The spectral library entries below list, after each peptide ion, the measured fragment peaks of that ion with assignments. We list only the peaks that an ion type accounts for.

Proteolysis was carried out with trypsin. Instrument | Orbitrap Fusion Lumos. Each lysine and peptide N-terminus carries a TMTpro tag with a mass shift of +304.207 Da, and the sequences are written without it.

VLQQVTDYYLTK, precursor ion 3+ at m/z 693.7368
136.075 39 Y immonium
404.281 40 b1
451.319 73 y1
517.368 49 b2
552.366 100 y2
645.424 55 b3
665.451 50 y3
773.482 68 b4
828.517 19 y4
872.549 14 b5
873.551 14 b5 iso1
1088.631 38 b7
ID confidence: 99%

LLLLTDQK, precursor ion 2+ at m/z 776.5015
227.175 3 internal LL
305.214 28 cleaved tag
390.303 28 a1
418.299 100 b1
451.320 39 y1
503.388 7 a2
531.382 91 b2
561.368 5 y2-H2O
562.352 20 y2-NH3
579.378 68 y2
616.472 9 a3
644.466 87 b3
694.405 27 y3
729.554 5 a4
757.550 55 b4
767.496 10 precursor-H2O^2
767.984 7 precursor-NH3^2
795.453 59 y4
858.598 21 b5
908.537 48 y5
955.612 4 b6-H2O
973.625 51 b6
1021.619 38 y6
1101.683 15 b7
1116.694 3 y7-H2O
1134.704 30 y7
ID confidence: 99%

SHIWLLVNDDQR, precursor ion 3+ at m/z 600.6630
159.092 26 W immonium
265.156 26 b2^2
272.176 8 internal IW-CO
286.151 4 y2-NH3
300.171 10 internal IW
303.177 54 y2
305.214 29 cleaved tag
321.698 18 b3^2
392.246 24 b1
414.738 41 b4^2
418.202 13 y3
471.280 34 b5^2
501.311 16 a2
511.295 9 b2-H2O
529.305 100 b2
614.399 6 a3
630.248 6 y5-NH3
642.389 44 b3
647.273 25 y5
746.340 36 y6
859.425 47 y7
972.510 35 y8
1158.589 16 y9
ID confidence: 99%

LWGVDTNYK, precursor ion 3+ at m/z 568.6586
136.075 24 Y immonium
305.214 27 cleaved tag
390.303 12 a1
418.297 50 b1
451.319 91 y1
604.378 26 b2
614.382 48 y2
661.397 100 b3
711.399 18 y3-NH3
728.425 19 y3
760.469 15 b4
829.478 9 y4
875.495 19 b5
1090.582 9 b7
ID confidence: 99%